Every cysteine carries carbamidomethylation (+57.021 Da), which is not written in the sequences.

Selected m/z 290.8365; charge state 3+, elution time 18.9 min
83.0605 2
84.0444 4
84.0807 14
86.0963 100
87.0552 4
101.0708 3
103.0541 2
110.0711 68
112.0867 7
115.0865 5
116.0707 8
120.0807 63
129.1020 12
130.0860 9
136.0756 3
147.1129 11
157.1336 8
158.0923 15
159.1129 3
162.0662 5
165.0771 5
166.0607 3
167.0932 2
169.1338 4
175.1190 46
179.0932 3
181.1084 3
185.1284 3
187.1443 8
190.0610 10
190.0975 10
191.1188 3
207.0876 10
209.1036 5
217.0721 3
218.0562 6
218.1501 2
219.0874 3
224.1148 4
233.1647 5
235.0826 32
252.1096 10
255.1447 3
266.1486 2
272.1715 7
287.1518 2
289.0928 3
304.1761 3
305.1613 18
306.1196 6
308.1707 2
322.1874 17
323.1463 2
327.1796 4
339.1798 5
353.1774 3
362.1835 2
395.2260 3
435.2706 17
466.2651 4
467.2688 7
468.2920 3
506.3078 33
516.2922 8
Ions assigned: [(175.1190, "y1"), (322.1874, "y2"), (435.2706, "y3"), (506.3078, "y4"), (158.0923, "y1-NH3"), (304.1761, "y2-H2O"), (305.1613, "y2-NH3"), (157.1336, "int AL-CO"), (181.1084, "int HA-CO"), (185.1284, "int AL"), (209.1036, "int HA"), (224.1148, "int NH-CO"), (252.1096, "int NH"), (323.1463, "int NHA"), (86.0963, "immonium L/I"), (87.0552, "immonium N"), (110.0711, "immonium H"), (112.0867, "immonium R-NH3"), (120.0807, "immonium F")]
Match: INHALFR
Assignment confidence: 90%
Modified residues: none
Formula: C40H63N13O9
Calculated monoisotopic mass: 869.4872 Da
Backbone bonds with an ion: 4 of 6
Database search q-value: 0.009
Protein match: Succinate dehydrogenase [ubiquinone] iron-sulfur subunit, mitochondrial (TGME49_215280, A0A125YH79)
Taxon: Toxoplasma gondii

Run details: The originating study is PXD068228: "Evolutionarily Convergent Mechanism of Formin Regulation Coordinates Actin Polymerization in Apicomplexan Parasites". The material is from Toxoplasma gondii ME49. Sample details: strain: ME49; extract: in-gel tryptic digest. The peptides result from digestion with trypsin. Instrument used: Orbitrap Eclipse.